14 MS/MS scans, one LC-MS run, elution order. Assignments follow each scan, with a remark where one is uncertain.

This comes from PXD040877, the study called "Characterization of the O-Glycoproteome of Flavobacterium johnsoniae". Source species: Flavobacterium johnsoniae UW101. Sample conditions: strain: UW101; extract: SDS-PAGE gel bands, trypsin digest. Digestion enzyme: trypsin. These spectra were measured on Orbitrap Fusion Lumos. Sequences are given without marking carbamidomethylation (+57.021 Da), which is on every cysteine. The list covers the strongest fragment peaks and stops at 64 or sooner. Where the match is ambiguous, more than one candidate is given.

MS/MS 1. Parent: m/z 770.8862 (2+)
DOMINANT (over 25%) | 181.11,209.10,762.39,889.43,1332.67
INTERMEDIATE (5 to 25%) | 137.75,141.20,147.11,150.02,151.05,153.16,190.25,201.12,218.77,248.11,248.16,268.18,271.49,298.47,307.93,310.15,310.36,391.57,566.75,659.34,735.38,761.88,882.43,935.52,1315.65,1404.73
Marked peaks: 147.11 -> y1, 248.16 -> y2, 659.34 -> y5, 889.43 -> y7, 1332.67 -> y12, 209.10 -> b2, 310.15 -> b3, 882.43 -> b9, 1315.65 -> y12-NH3, 735.38 -> b8-H2O, 181.11 -> a2, 761.88 -> parent-H2O(2+), 201.12 -> VT internal, 762.39 -> parent-H2O(2+) 13C
Match: HATGSVVTEFYTTK - 90%
PTMs: none | Mass error: +0.6 ppm | Share of listed intensity explained: 67% | Protein match: Uncharacterized protein (Fjoh_0601, A5FMD1) | Protein positions: 1241-1254 | Residues whose order the peaks leave open: H1-A2, G4-V7, T8-E9, F10-T12

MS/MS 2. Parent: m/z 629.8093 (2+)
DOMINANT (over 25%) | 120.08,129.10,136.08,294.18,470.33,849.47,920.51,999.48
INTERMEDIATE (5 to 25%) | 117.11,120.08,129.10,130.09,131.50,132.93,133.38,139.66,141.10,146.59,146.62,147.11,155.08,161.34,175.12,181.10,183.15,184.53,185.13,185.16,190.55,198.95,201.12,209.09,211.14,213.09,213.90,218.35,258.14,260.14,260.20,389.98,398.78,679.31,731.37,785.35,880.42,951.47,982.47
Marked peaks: 147.11 -> y1, 294.18 -> y2, 785.35 -> y6, 999.48 -> y8, 260.14 -> b2, 129.10 -> y1-H2O, 130.09 -> y1-NH3, 880.42 -> y7-H2O, 120.08 -> immonium F
Match: MKTLNDFDFK - 90%
PTMs: none | Mass error: -1.8 ppm | Share of listed intensity explained: 37% | Protein match: Phosphoglycerate kinase (pgk, A1E5U7) | Protein positions: 1-10 | Residues whose order the peaks leave open: M1-K2, T3-L4, N5-D8

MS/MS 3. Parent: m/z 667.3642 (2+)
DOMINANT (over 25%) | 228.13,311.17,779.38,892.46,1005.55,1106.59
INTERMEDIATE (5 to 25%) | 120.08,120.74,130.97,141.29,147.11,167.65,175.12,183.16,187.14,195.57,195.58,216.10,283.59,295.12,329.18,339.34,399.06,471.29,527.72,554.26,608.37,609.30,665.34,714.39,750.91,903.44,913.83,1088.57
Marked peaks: 175.12 -> y1, 665.34 -> y5, 779.38 -> y6, 892.46 -> y7, 1005.55 -> y8, 1106.59 -> y9, 228.13 -> b2, 329.18 -> b3, 311.17 -> b3-H2O, 216.10 -> NT internal, 120.08 -> immonium F
Match: INTIINNQFTR - 99%
PTMs: none | Mass error: -0.9 ppm | Share of listed intensity explained: 66% | Protein match: Secretion system C-terminal sorting domain-containing protein (Fjoh_3296, A5FEQ3) | Protein positions: 377-387 | Residues whose order the peaks leave open: I1-N2, N7-T10

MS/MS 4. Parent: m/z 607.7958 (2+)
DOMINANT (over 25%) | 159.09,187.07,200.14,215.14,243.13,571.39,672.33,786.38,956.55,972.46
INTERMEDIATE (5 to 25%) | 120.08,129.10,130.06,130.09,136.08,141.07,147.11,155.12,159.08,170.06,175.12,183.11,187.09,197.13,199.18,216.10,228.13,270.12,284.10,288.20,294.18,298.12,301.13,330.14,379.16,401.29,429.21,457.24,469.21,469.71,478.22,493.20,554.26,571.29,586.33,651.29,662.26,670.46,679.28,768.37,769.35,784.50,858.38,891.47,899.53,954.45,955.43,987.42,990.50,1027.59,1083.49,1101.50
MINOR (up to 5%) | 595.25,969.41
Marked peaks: 147.11 -> y1, 294.18 -> y2, 457.24 -> y3, 571.29 -> y4, 672.33 -> y5, 786.38 -> y6, 972.46 -> y7, 1101.50 -> y8, 243.13 -> b2, 429.21 -> b3, 129.10 -> y1-H2O, 130.09 -> y1-NH3, 554.26 -> y4-NH3, 768.37 -> y6-H2O, 769.35 -> y6-NH3, 954.45 -> y7-H2O, 955.43 -> y7-NH3, 478.22 -> y7-NH3(2+), 1083.49 -> y8-H2O, 215.14 -> a2, 216.10 -> NT internal, 301.13 -> WN internal, 330.14 -> NTN internal, 379.16 -> TNY internal, 493.20 -> NTNY internal, 120.08 -> immonium F, 136.08 -> immonium Y, 159.09 -> immonium W
Match: LEWNTNYFK - 99%
PTMs: none | Mass error: +0.2 ppm | Share of listed intensity explained: 59% | Protein match: 2-amino-3-ketobutyrate coenzyme A ligase (kbl, A5FM40) | Protein positions: 302-310 | Residues whose order the peaks leave open: none
Likely also present: GEAGDNVGLLLR, charge 2, m/z 607.33; its peaks: 175.12 -> y1, 187.07 -> b2, 288.20 -> y2, 401.29 -> y3, 571.39 -> y5, 670.46 -> y6, 784.50 -> y7, 899.53 -> y8, 956.55 -> y9, 1027.59 -> y10

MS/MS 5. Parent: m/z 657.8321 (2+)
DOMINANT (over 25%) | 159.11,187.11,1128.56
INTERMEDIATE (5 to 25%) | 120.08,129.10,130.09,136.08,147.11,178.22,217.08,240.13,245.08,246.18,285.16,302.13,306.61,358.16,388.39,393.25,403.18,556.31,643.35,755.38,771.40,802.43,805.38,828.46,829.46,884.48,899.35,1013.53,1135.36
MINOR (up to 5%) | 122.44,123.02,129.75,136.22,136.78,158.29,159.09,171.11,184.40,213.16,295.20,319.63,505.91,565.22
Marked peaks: 147.11 -> y1, 246.18 -> y2, 393.25 -> y3, 556.31 -> y4, 643.35 -> y5, 771.40 -> y6, 884.48 -> y7, 1013.53 -> y8, 1128.56 -> y9, 187.11 -> b2, 302.13 -> b3, 129.10 -> y1-H2O, 130.09 -> y1-NH3, 159.11 -> a2, 217.08 -> DE-CO internal, 245.08 -> DE internal, 358.16 -> DEL internal, 120.08 -> immonium F, 136.08 -> immonium Y
Match: SVDELQSYFVK - 99%
PTMs: none | Mass error: -0.5 ppm | Share of listed intensity explained: 75% | Protein match: beta-N-acetylhexosaminidase (Fjoh_2039, A5FIA4) | Protein positions: 366-376 | Residues whose order the peaks leave open: S1-V2

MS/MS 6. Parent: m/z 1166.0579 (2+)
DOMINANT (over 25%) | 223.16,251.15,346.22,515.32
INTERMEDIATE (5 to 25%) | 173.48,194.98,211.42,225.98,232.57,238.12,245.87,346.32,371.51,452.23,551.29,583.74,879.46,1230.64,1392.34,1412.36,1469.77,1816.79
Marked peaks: 515.32 -> y5, 251.15 -> b2, 1816.79 -> b17, 346.22 -> b3-H2O, 223.16 -> a2
Match: HLLTMTSGLDDSTDDVDPASLK - 60%

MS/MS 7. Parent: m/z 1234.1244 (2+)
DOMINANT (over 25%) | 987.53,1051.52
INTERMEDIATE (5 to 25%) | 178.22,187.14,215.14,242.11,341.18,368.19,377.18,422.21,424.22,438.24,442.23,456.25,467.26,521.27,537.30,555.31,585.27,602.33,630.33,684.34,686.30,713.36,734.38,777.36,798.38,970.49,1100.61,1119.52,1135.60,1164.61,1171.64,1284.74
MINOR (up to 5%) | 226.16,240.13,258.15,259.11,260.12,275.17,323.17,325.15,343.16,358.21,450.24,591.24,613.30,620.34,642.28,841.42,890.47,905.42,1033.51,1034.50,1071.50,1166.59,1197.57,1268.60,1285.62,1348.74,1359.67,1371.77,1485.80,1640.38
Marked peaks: 275.17 -> y2, 422.21 -> y3, 585.27 -> y4, 684.34 -> y5, 798.38 -> y6, 1051.52 -> y9, 1164.61 -> y10, 1348.74 -> y12, 215.14 -> b2, 1119.52 -> b11, 258.15 -> y2-NH3, 358.21 -> y3-CH4SO, 521.27 -> y4-CH4SO, 620.34 -> y5-CH4SO, 734.38 -> y6-CH4SO, 890.47 -> y8-CH4SO, 987.53 -> y9-CH4SO, 1034.50 -> y9-NH3, 1100.61 -> y10-CH4SO, 1171.64 -> y11-CH4SO, 1371.77 -> y13-CH4SO, 1485.80 -> y14-CH4SO, 456.25 -> b5-H2O, 555.31 -> b6-H2O, 1285.62 -> b13-H2O, 187.14 -> a2, 242.11 -> TGT-H2O internal, 260.12 -> TGT internal, 368.19 -> PGVN internal, 377.18 -> NVY internal, 467.26 -> PGVNV internal, 630.33 -> PGVNVY internal
Match: TITGTVTDENSIALPGVNVYM[Oxidation]QK - 90%
PTMs: oxidation on M21 | Mass error: +1.2 ppm | Share of listed intensity explained: 73% | Protein match: von Willebrand factor, type A (Fjoh_5035, A5F9T1) | Protein positions: 25-47 | Residues whose order the peaks leave open: T1-I2, T3-S11, I12-A13, P15-V17, Q22-K23

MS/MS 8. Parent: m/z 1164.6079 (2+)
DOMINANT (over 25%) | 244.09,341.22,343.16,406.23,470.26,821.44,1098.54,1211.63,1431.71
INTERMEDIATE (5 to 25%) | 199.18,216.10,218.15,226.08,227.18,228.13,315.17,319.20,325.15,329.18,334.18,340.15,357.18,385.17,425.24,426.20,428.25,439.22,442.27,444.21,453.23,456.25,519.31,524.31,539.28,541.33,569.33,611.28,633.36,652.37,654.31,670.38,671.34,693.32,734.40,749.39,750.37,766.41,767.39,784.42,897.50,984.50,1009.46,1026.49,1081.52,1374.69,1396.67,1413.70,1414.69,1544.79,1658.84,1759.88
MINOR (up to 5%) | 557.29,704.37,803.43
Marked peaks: 218.15 -> y2, 319.20 -> y3, 406.23 -> y4, 519.31 -> y5, 633.36 -> y6, 734.40 -> y7, 821.44 -> y8, 984.50 -> y9, 1098.54 -> y10, 1211.63 -> y11, 1374.69 -> y12, 1431.71 -> y13, 1544.79 -> y14, 1658.84 -> y15, 1759.88 -> y16, 227.18 -> b2, 341.22 -> b3, 470.26 -> b4, 569.33 -> b5, 670.38 -> b6, 784.42 -> b7, 897.50 -> b8, 803.43 -> y8-H2O, 1081.52 -> y10-NH3, 1413.70 -> y13-H2O, 1414.69 -> y13-NH3, 453.23 -> b4-NH3, 652.37 -> b6-H2O, 766.41 -> b7-H2O, 767.39 -> b7-NH3, 199.18 -> a2, 442.27 -> a4, 541.33 -> a5, 216.10 -> TN internal, 226.08 -> NE-H2O internal, 228.13 -> IN internal, 244.09 -> NE internal, 315.17 -> VTN internal, 325.15 -> NEV-H2O internal, 329.18 -> TNI internal, 334.18 -> IGY internal, 343.16 -> NEV internal, 357.18 -> INE internal, 428.25 -> VTNI internal, 444.21 -> NEVT internal, 456.25 -> INEV internal
Match: LINEVTNIGYINYSTNLSTAK - 99%
PTMs: none | Mass error: +0.2 ppm | Share of listed intensity explained: 86% | Protein match: DUF5977 domain-containing protein (Fjoh_2055, A5FI79) | Protein positions: 261-281 | Residues whose order the peaks leave open: A20-K21

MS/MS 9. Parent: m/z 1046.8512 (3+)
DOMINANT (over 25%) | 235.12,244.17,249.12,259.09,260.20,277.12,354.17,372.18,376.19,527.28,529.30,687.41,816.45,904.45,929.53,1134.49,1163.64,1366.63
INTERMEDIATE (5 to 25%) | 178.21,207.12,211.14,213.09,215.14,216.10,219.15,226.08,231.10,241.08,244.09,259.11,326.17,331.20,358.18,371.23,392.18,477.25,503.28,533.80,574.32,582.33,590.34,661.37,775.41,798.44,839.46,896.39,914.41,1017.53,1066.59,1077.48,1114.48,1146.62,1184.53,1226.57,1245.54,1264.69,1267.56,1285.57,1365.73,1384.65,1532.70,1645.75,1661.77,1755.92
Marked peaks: 260.20 -> y2, 503.28 -> y4, 574.32 -> y5, 687.41 -> y6, 816.45 -> y7, 929.53 -> y8, 1066.59 -> y9, 533.80 -> y9(2+), 1163.64 -> y10, 582.33 -> y10(2+), 1264.69 -> y11, 1365.73 -> y12, 259.09 -> b2, 372.18 -> b3, 1184.53 -> b10, 1285.57 -> b11, 1384.65 -> b12, 1645.75 -> b14, 1226.57 -> b21(2+), 371.23 -> y3-H2O, 798.44 -> y7-H2O, 1146.62 -> y10-NH3, 241.08 -> b2-H2O, 354.17 -> b3-H2O, 1267.56 -> b11-H2O, 1366.63 -> b12-H2O, 231.10 -> a2, 207.12 -> PH-CO internal, 216.10 -> DQ-CO internal, 235.12 -> PH internal, 244.09 -> DQ internal, 477.25 -> PHIE internal, 661.37 -> PHIELA internal
Match: EEIVDQFDHATVFNQTTPHIELANELK - 99%
PTMs: none | Mass error: +0.4 ppm | Share of listed intensity explained: 59% | Protein match: 6-carboxy-5,6,7,8-tetrahydropterin synthase (Fjoh_0596, A5FME1) | Protein positions: 67-93 | Residues whose order the peaks leave open: V4-A10, F13-N14, N24-E25, L26-K27

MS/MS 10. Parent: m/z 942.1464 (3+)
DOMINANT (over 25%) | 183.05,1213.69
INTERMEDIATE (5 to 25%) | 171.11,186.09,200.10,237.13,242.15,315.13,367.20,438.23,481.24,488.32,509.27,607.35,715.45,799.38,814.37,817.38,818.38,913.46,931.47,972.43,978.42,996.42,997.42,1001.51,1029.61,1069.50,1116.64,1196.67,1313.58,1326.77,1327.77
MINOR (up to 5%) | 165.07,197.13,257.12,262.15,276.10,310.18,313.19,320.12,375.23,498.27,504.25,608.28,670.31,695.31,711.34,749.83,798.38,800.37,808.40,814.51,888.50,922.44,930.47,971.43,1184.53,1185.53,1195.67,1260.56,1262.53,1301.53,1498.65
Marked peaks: 262.15 -> y2, 375.23 -> y3, 488.32 -> y4, 715.45 -> y6, 814.51 -> y7, 1029.61 -> y9, 1116.64 -> y10, 1213.69 -> y11, 607.35 -> y11(2+), 1326.77 -> y12, 237.13 -> b2, 608.28 -> b6, 695.31 -> b7, 808.40 -> b8, 922.44 -> b9, 1069.50 -> b10, 1184.53 -> b11, 1313.58 -> b12, 1498.65 -> b14, 749.83 -> b14(2+), 1195.67 -> y11-H2O, 1196.67 -> y11-NH3, 186.09 -> NA internal, 315.13 -> ENA internal, 1185.53 -> b11 13C, 1327.77 -> y12 13C
Match: VHNGEASLNFDENALPSSQVNLILSR - 99%
PTMs: none | Mass error: +0.8 ppm | Share of listed intensity explained: 45% | Protein match: Uncharacterized protein (Fjoh_3420, A5FEC9) | Protein positions: 276-301 | Residues whose order the peaks leave open: V1-H2, N3-A6, N13-A14, S18-Q19, N21-L22, S25-R26

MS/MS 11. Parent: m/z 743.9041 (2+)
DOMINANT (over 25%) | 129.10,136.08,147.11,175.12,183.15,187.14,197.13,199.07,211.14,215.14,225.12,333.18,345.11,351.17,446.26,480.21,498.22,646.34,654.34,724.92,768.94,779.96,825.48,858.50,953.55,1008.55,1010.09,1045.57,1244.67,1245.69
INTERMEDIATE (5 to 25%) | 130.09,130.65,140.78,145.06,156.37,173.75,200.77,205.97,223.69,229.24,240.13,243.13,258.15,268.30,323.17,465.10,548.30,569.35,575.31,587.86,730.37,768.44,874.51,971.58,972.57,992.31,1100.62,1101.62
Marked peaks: 147.11 -> y1, 333.18 -> y3, 446.26 -> y4, 575.31 -> y5, 646.34 -> y6, 858.50 -> y8, 971.58 -> y9, 1100.62 -> y10, 1244.67 -> y12, 243.13 -> b2, 129.10 -> y1-H2O, 130.09 -> y1-NH3, 258.15 -> y2-H2O, 953.55 -> y9-H2O, 225.12 -> b2-H2O, 498.22 -> b5-H2O, 215.14 -> a2, 1101.62 -> y10 13C
Match: ELGSEILVAELGEK - 99%
PTMs: none | Mass error: +0.7 ppm | Share of listed intensity explained: 38% | Protein match: Ribosomal protein L11 methyltransferase (prmA, A5FE47) | Protein positions: 32-45 | Residues whose order the peaks leave open: E1-L2, G3-S4, L7-V8, G12-E13

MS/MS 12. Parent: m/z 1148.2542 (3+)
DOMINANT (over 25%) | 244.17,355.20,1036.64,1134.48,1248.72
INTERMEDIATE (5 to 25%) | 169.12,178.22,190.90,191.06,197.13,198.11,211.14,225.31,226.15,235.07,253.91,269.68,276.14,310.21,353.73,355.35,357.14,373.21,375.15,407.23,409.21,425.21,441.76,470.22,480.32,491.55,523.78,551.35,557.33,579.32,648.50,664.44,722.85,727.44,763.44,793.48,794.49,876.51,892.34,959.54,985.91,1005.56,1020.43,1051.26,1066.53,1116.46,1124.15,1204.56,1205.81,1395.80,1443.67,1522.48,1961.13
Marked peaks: 244.17 -> y2, 373.21 -> y3, 557.33 -> y5, 727.44 -> y7, 1036.64 -> y10, 1248.72 -> y12, 1395.80 -> y13, 375.15 -> b4, 892.34 -> b8, 1020.43 -> b9, 1134.48 -> b10, 1443.67 -> b13, 226.15 -> y2-H2O, 355.20 -> y3-H2O, 357.14 -> b4-H2O, 470.22 -> b5-H2O, 1116.46 -> b10-H2O, 197.13 -> PV internal, 211.14 -> PI internal, 235.07 -> SM[Oxidation] internal, 276.14 -> M[Oxidation]K internal, 310.21 -> PIV internal, 409.21 -> PDPV internal, 480.32 -> PVIGI internal, 551.35 -> PVIGIA internal, 579.32 -> PDPVIG internal
Match: TGDTLCDEKNPIVLESM[Oxidation]KFPDPVIGIAIEPK - 90%
PTMs: oxidation on M17 | Mass error: -0.1 ppm | Share of listed intensity explained: 64% | Protein match: Elongation factor G (fusA, A5FMY3) | Protein positions: 404-434 | Residues whose order the peaks leave open: T1-T4, L5-E8, P11-V13, L14-K18, P20-D21, P22-I24, G25-I26, A27-I28, P30-K31

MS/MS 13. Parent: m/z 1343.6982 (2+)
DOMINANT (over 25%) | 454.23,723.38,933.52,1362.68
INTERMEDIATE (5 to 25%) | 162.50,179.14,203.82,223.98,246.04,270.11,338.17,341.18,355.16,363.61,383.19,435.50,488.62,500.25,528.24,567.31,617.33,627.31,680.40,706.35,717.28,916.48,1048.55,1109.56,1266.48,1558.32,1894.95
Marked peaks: 723.38 -> y6, 933.52 -> y8, 1048.55 -> y9, 1362.68 -> y11, 706.35 -> y6-NH3, 916.48 -> y8-NH3, 528.24 -> b5-H2O, 627.31 -> b6-H2O, 270.11 -> GPD internal, 355.16 -> PQE internal, 383.19 -> LGPD internal, 454.23 -> VPQE internal, 567.31 -> PQEVL internal, 680.40 -> PQEVLL internal
Match: YLGPDVPQEVLLWQDPIPEVNHK - 60%

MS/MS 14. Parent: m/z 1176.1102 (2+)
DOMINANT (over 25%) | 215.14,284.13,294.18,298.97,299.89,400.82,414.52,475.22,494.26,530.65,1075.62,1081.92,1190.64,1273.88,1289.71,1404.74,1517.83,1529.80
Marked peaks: 294.18 -> y2, 494.26 -> y4, 1075.62 -> y10, 1190.64 -> y11, 1289.71 -> y12, 1404.74 -> y13, 1517.83 -> y14, 475.22 -> b4-H2O, 215.14 -> a2
Match: ELSYNNLLDVDAAVNLIAEFK - 90%
PTMs: none | Mass error: +0.1 ppm | Share of listed intensity explained: 61% | Protein match: Bifunctional purine biosynthesis protein PurH (purH, A5FJX9) | Protein positions: 239-259 | Residues whose order the peaks leave open: E1-L7, A12-I17, A18-E19, F20-K21